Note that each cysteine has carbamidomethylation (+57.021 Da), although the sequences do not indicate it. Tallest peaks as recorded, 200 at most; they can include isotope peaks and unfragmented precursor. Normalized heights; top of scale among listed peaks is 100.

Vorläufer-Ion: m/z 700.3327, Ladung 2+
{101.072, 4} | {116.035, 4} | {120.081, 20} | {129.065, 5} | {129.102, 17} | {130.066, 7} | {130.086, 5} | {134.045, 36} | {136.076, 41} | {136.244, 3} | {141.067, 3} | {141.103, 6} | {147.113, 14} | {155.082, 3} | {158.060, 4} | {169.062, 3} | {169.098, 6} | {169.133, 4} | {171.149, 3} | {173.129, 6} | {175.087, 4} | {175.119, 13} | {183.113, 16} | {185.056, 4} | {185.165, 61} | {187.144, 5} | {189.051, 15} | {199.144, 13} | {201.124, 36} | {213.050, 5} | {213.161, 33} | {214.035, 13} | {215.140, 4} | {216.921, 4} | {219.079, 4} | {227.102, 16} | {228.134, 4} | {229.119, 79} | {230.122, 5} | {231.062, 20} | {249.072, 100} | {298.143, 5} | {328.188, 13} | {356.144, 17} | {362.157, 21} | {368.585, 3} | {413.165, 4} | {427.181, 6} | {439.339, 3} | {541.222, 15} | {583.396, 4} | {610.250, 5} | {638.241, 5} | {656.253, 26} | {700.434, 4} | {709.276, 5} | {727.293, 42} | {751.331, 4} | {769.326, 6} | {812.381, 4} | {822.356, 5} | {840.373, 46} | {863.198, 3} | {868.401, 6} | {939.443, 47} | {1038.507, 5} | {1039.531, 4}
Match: APEEGGADIVVIDD (0.95)
Mods: none
Chemical formula: C59H94N14O25
Monoisotopic mass: 1398.6515 Da
Mass error: -0.4 ppm
Bonds covered: 10 of 13
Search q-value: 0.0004
Source protein: Glycosyl transferase family 1 domain-containing protein (SMACR_05699, A0A8S8ZNX9)
Protein positions: 498-511
Measured neutral mass: 1398.651 Da
Termini: one end was not made by the enzyme
Ions assigned:
y1-H2O	116.035
y1	134.045
a2	141.103
b2	169.098
y2-H2O	231.062
y2	249.072
b3	298.143
int. DIV	328.188
int. PEE	356.144
y3	362.157
int. PEEG	413.165
b4	427.181
b6	541.222
b8-H2O	709.276
b8	727.293
a9	812.381
b9-H2O	822.356
b9	840.373
b10	939.443
b11	1038.507

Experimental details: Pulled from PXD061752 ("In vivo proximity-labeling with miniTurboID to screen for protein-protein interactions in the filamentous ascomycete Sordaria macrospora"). The sample analysed here came from Sordaria macrospora. The sample: material: mycelium, biotin affinity-enriched proteins; medium: Biomalt maize medium. The peptides come from proteins digested with trypsin. MS/MS acquired on Q Exactive HF. Fragment peaks have been charge-reduced to 1+ wherever their charge could be determined.